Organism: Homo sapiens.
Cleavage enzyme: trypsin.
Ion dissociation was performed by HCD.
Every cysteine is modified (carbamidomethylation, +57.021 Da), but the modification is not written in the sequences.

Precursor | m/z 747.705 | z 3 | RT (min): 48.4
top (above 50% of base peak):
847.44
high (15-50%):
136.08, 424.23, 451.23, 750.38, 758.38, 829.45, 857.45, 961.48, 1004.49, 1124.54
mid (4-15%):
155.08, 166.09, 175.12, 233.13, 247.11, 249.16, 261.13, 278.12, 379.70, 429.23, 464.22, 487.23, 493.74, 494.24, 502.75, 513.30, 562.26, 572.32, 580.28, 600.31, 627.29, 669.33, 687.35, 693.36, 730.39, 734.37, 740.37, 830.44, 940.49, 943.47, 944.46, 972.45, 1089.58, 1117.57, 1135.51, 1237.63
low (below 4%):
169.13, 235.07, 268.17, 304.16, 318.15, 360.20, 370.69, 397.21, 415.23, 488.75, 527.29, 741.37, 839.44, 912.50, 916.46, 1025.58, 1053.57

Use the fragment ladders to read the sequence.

For the precursor at m/z 747.705 in charge state 3+, the neutral mass is 2240.093 Da.

Reading from the C-terminal end, the y series starts at water plus a proton (19.018):
y1 175.12: +156.10 = R
y2 304.16: +129.04 = E
y3 451.23: +147.07 = F
y4 580.28: +129.05 = E
y5 693.36: +113.08 = L/I
y6 750.38: +57.02 = G
y7 847.44: +97.06 = P
y8 961.48: +114.04 = N
y9 1124.54: +163.06 = Y
y10 1237.63: +113.09 = L/I
Last y -> MH+ (whole peptide): 1003.47 = an unassigned stretch

The b-ion series, read from the N-terminus, with a start of 1.007 (one proton):
b ion 487.23: +486.22 = an unassigned stretch
b ion 600.31: +113.08 = L/I
b ion 687.35: +87.04 = S
b ion 758.38: +71.03 = A
b ion 857.45: +99.07 = V
b ion 1004.49: +147.04 = M(+15.99)
b ion 1117.57: +113.08 = L/I

These steps get as far as <486.22>LSAVM[Oxidation]LYNPGLEFER, leaving the gaps open. Any L could be I.

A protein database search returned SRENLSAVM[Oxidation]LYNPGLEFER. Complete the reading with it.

Gap 486.22 -> SREN (486.219)
Whole peptide: calculated 2240.090 Da, measured 2240.093.

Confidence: secure, 99%
Assigned peaks: y1 at 175.12, y2 at 304.16, y3 at 451.23, y4 at 580.28, y5 at 693.36, y6 at 750.38, y7 at 847.44, y7++ at 424.23, y8 at 961.48, y9 at 1124.54, y10 at 1237.63, b4 at 487.23, b5 at 600.31, b6 at 687.35, b7 at 758.38, b7++ at 379.70, b8 at 857.45, b8++ at 429.23, b9 at 1004.49, b9++ at 502.75, b10 at 1117.57, y4-H2O at 562.26, y8-H2O at 943.47, y8-NH3 at 944.46, b6-H2O at 669.33, b7-H2O at 740.37, b7-H2O++ at 370.69, b8-H2O at 839.44, b9-CH4SO at 940.49, b9-H2O++ at 493.74, b9-NH3++ at 494.24, b10-CH4SO at 1053.57, a5 at 572.32, a7 at 730.39, a8 at 829.45, a10 at 1089.58, int(PG) at 155.08, int(M[Oxidation]L-CO) at 233.13, int(VM[Oxidation]) at 247.11, int(M[Oxidation]L) at 261.13, int(PGL) at 268.17, int(YN) at 278.12, int(AVM[Oxidation]) at 318.15, int(VM[Oxidation]L) at 360.20, int(PGLE) at 397.21, immonium Y at 136.08